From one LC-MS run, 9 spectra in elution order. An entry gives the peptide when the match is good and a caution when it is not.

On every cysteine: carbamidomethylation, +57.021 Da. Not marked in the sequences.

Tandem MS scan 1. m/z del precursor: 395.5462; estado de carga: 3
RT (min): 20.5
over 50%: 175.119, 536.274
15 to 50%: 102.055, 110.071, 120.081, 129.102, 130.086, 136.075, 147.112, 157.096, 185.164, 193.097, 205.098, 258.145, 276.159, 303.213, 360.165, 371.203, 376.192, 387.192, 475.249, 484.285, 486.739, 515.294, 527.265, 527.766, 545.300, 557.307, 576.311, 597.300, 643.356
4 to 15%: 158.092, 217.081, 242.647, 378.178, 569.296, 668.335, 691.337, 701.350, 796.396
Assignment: IVRDPEAQEK [highly likely, 95%]
Ion assignments: y1 = 147.112 | y4 = 475.249 | y6 = 701.350 | y8++ = 486.739 | y9++ = 536.274 | b4 = 484.285 | b4++ = 242.647 | y1-H2O = 129.102 | y1-NH3 = 130.086 | y2-H2O = 258.145 | y9-H2O++ = 527.265 | a2 = 185.164 | int. VRD = 371.203 | imm E = 102.055 | y9-H2O++ isotope = 527.766

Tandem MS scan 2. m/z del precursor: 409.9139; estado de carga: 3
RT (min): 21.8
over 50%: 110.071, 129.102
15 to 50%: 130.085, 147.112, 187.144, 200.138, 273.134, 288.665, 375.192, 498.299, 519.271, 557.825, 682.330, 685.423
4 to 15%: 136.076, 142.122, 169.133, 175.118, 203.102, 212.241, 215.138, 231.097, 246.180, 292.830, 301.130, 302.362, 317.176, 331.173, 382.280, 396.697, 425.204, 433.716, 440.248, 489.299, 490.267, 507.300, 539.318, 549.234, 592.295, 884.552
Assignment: LTEAKPVDKVK [highly likely, 95%]
Ion assignments: y1 = 147.112 | y2 = 246.180 | y4 = 489.299 | y6 = 685.423 | y8 = 884.552 | y9++ = 507.300 | y10++ = 557.825 | b2 = 215.138 | y1-H2O = 129.102 | y1-NH3 = 130.085 | y9-H2O++ = 498.299 | a2 = 187.144 | int. KPVD = 440.248 | int. PVDKV = 539.318

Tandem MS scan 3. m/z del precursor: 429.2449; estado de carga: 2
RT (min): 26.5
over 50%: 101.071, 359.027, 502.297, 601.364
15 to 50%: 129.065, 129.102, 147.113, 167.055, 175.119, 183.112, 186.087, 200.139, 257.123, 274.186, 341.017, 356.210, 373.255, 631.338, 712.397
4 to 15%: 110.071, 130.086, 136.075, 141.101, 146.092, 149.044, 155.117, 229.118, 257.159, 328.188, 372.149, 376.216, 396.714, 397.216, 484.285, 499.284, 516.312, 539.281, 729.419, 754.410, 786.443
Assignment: AGQVEVVR [almost certain, 99%]
Ion assignments: y1 = 175.119 | y2 = 274.186 | y3 = 373.255 | y4 = 502.297 | y5 = 601.364 | y6 = 729.419 | y7 = 786.443 | b2 = 129.065 | b3 = 257.123 | y2-NH3 = 257.159 | y4-H2O = 484.285 | y6-NH3 = 712.397 | y6-H2O++ = 356.210 | a2 = 101.071 | int. GQ = 186.087 | int. VE = 229.118 | int. VEV = 328.188

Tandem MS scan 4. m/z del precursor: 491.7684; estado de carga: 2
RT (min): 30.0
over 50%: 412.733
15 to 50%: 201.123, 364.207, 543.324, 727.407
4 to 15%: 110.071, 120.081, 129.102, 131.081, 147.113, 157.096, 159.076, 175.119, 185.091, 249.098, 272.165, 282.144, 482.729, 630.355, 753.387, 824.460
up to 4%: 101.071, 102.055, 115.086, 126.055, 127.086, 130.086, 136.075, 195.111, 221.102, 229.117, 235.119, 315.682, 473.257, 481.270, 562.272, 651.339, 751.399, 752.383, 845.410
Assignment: SAPPSPALSR [more likely than not, 75%]
Ion assignments: y1 = 175.119 | y5 = 543.324 | y5++ = 272.165 | y6 = 630.355 | y6++ = 315.682 | y7 = 727.407 | y7++ = 364.207 | y8 = 824.460 | y8++ = 412.733 | b2 = 159.076 | a2 = 131.081 | int. PS-CO = 157.096 | int. PS = 185.091 | int. PP = 195.111 | int. LS = 201.123 | int. PPS = 282.144

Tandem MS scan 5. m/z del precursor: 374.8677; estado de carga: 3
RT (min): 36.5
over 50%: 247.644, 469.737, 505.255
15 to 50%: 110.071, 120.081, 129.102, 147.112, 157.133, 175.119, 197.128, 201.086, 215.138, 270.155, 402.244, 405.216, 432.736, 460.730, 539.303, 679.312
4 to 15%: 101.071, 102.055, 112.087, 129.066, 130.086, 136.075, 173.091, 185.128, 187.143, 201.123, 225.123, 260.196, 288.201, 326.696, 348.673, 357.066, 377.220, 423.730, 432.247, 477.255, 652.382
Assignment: LAELSDYRR [highly likely, 95%]
Ion assignments: y1 = 175.119 | y3++ = 247.644 | y5++ = 348.673 | y6++ = 405.216 | y7++ = 469.737 | y8++ = 505.255 | b2 = 185.128 | y3-NH3 = 477.255 | y5-NH3 = 679.312 | y7-H2O++ = 460.730 | a2 = 157.133 | int. AE-CO = 173.091 | int. AE = 201.086 | int. LS = 201.123 | imm E = 102.055 | imm R-NH3 = 112.087 | imm Y = 136.075

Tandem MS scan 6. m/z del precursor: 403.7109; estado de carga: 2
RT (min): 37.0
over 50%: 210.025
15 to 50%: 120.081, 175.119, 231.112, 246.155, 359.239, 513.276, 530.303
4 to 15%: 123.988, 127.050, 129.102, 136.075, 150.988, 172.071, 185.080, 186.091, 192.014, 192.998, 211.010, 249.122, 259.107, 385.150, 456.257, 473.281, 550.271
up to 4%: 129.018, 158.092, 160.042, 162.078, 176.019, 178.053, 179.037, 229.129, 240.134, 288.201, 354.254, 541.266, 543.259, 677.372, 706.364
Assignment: EFGNLAR [almost certain, 98%]
Ion assignments: y1 = 175.119 | y2 = 246.155 | y3 = 359.239 | y4 = 473.281 | y5 = 530.303 | y6 = 677.372 | y1-NH3 = 158.092 | y2-NH3 = 229.129 | y4-NH3 = 456.257 | y5-NH3 = 513.276 | b2-H2O = 259.107 | b5-H2O = 543.259 | a2 = 249.122 | int. GN = 172.071 | imm F = 120.081

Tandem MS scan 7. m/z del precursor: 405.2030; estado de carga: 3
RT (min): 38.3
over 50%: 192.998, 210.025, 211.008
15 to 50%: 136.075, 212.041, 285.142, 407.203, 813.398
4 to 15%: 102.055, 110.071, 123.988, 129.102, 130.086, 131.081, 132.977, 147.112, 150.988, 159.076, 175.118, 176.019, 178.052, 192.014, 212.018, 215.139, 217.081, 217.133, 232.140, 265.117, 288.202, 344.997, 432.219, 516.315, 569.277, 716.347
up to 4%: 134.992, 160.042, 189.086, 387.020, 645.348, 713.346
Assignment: ASEIPFHAEGR [highly likely, 95%]
Ion assignments: y1 = 175.118 | y2 = 232.140 | y4 = 432.219 | y5 = 569.277 | y5++ = 285.142 | y6 = 716.347 | y7 = 813.398 | y7++ = 407.203 | b2 = 159.076 | a2 = 131.081 | imm E = 102.055 | imm H = 110.071

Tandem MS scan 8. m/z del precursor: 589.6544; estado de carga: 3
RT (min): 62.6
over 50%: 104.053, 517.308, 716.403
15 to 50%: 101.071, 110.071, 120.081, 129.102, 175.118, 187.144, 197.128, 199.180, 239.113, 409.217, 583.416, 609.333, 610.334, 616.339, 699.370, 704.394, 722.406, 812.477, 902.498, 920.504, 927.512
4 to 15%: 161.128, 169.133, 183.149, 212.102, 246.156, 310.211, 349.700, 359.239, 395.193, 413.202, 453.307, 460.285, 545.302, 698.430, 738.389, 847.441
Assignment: unknown

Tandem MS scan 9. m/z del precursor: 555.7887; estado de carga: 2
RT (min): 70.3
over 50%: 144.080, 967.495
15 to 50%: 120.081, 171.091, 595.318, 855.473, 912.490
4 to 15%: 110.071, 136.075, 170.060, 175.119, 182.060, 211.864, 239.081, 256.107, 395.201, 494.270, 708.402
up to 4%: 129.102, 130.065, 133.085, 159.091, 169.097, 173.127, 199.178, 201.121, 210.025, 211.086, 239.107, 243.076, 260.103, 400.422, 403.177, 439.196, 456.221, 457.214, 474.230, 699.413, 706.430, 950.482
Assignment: unassigned

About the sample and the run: Organisms in this study: Mus musculus and Rattus norvegicus. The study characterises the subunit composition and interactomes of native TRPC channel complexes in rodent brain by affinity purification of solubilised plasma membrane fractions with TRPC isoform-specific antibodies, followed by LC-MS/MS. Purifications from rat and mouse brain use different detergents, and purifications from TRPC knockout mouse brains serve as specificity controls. Digestion: trypsin.